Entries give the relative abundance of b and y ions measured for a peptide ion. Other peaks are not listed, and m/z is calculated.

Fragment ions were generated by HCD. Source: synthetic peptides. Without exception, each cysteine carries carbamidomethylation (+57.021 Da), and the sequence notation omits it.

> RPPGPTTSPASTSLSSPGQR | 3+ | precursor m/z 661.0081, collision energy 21
175.119 1 y_1
229.130 2 y_4++
254.161 1 b_2
360.199 2 y_3
372.704 3 y_7++
397.711 2 b_8++
416.220 4 y_8++
446.238 2 b_9++
457.252 38 y_4
466.743 4 y_9++
481.756 11 b_10++
510.259 3 y_10++
525.272 11 b_11++
544.284 40 y_5
575.796 10 b_12++
594.304 11 y_12++
619.312 29 b_13++
631.316 100 y_6
637.820 2 y_13++
675.854 34 b_14++
707.383 2 b_7
719.370 32 b_15++
744.400 31 y_7
762.886 8 b_16++
794.416 11 b_8
831.432 18 y_8
903.953 1 b_19++
932.480 5 y_9
962.505 8 b_10
1019.512 4 y_10
1049.537 4 b_11
1150.585 3 b_12
1187.601 1 y_12
1237.617 2 b_13

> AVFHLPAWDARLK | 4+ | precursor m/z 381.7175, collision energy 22
147.113 3 y_1
171.113 9 b_2
244.171 28 y_4++
260.197 1 y_2
284.666 1 b_5++
301.685 3 y_5++
319.515 7 y_8+++
394.724 6 y_6++
402.896 19 y_10+++
430.243 3 y_7++
451.919 100 y_11+++
455.240 8 b_4
478.769 38 y_8++
484.942 21 y_12+++
487.335 9 y_4
519.264 1 b_9++
535.311 24 y_9++
568.324 4 b_5
602.362 16 y_5
603.841 9 y_10++
665.377 2 b_6
677.375 3 y_11++
736.414 1 b_7
788.441 7 y_6
859.478 3 y_7
956.531 3 y_8

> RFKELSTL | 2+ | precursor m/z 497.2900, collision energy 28
132.102 30 y_1
233.150 100 y_2
281.161 3 b_4++
304.177 8 b_2
320.182 12 y_3
337.703 27 b_5++
381.219 23 b_6++
431.743 63 b_7++
433.266 5 y_4
561.314 49 b_4
562.308 11 y_5
674.398 93 b_5
690.403 2 y_6
761.430 72 b_6
837.472 2 y_7
862.478 24 b_7

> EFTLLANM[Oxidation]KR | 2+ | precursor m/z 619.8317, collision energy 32
175.119 13 y_1
277.118 30 b_2
303.214 6 y_2
318.168 4 y_5++
374.710 16 y_6++
378.166 34 b_3
431.252 14 y_7++
450.249 5 y_3
481.776 29 y_8++
491.250 8 b_4
555.310 11 y_9++
564.292 31 y_4
604.334 3 b_5
635.329 100 y_5
748.413 83 y_6
861.497 29 y_7
962.545 30 y_8

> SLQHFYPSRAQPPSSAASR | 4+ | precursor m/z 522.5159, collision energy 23
201.123 7 b_2
202.616 3 y_4++
246.132 4 y_5++
262.151 4 y_2
333.188 19 y_3
386.701 18 y_8++
388.690 5 b_6++
404.225 15 y_4
437.897 4 y_13+++
439.223 16 b_11+++
466.241 2 b_4
471.574 3 b_12+++
491.257 25 y_5
532.935 4 b_14+++
578.289 20 y_6
586.961 2 y_16+++
607.815 3 y_12++
613.309 4 b_5
629.647 10 y_17+++
656.342 32 y_13++
658.331 100 b_11++
667.341 2 y_18+++
675.342 11 y_7
706.857 5 b_12++
776.373 5 b_6
798.900 10 b_14++
811.408 2 y_15++
842.416 6 b_15++
877.934 2 b_16++

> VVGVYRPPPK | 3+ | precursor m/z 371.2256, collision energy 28
147.113 30 y_1
199.144 19 b_2
244.166 14 y_2
256.166 5 b_3
337.703 2 b_6++
341.218 18 y_3
379.221 18 y_6++
386.229 1 b_7++
428.756 13 y_7++
438.271 43 y_4
457.266 100 y_8++
506.801 32 y_9++
518.297 2 b_5
594.372 17 y_5
757.436 79 y_6
856.504 8 y_7
913.525 32 y_8

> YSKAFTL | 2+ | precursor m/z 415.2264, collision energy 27
132.102 75 y_1
233.150 36 y_2
251.103 11 b_2
349.679 3 b_6++
379.198 5 b_3
380.218 3 y_3
450.235 16 b_4
579.350 34 y_5
597.303 20 b_5
666.382 100 y_6
698.351 22 b_6

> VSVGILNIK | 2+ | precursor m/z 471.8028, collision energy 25
147.113 2 y_1
187.108 50 b_2
260.197 3 y_2
286.176 2 b_3
300.708 1 y_5++
329.218 1 y_6++
343.198 4 b_4
374.240 7 y_3
378.753 24 y_7++
422.269 2 y_8++
456.282 2 b_5
487.324 21 y_4
600.408 13 y_5
657.429 100 y_6
756.498 66 y_7
843.530 47 y_8